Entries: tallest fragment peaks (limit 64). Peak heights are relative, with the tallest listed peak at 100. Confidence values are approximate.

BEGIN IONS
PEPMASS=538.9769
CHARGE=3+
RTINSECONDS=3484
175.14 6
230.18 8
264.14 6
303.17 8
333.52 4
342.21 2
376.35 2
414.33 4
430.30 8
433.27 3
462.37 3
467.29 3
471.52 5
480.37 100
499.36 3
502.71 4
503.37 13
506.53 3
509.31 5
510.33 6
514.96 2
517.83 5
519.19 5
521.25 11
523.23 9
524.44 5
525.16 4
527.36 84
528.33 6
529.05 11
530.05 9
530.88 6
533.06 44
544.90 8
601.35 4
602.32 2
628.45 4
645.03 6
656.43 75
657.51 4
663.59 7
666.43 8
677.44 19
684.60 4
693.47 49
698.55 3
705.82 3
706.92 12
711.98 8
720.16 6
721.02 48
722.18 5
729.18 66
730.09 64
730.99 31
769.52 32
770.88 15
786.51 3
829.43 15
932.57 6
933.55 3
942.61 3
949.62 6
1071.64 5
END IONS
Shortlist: {"(tmt)-PSIEIYRPPASR": "secure"}
PTMs: a TMT 6/10/11-plex tag on the N-terminus
Formula: C70[13C]4H120N19[15N]O20
Calculated monoisotopic mass: 1613.9092 Da
Mass error: -0.2 ppm
Intensity explained: 53%
Cleavages seen: 8 of 11
Protein: Zinc finger CCCH domain-containing protein 14 (ZC3H14, Q6PJT7)
Position in protein: 210-221
Precursor neutral mass: 1613.909 Da
Annotation: y1 = 175.14; y6^2+ = 342.21; b2 = 414.33; y4 = 430.30; y8^2+ = 480.37; a3 = 499.36; y5 or b3 = 527.36; parent-18^3+ = 533.06; b7^2+ or y9^2+ = 544.90; y10^2+ = 601.35; a4 = 628.45; y11^2+ = 645.03; b4 = 656.43; b4 13C = 657.51; y6-17 = 666.43; b10^2+ = 677.44; b11^2+ = 721.02; b5 = 769.52; y7-17 = 829.43; b6 = 932.57; b6 13C = 933.55

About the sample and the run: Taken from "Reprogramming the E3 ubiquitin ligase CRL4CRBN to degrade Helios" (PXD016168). Species: Homo sapiens. Experimental condition: run type: fraction series; strain: Jurkat; material: cells; health: T-cell acute lymphoblastic leukemia cell line; time: 4 hours; tmt channels: vehicle (DMSO) x3, ALV1 1 µM, ALV2 1 µM; fraction: 8. Protease for the digest: trypsin. The instrument was Orbitrap Fusion Lumos, and the fragmentation method was CID. Expect fragment mass errors of up to 0.5 m/z.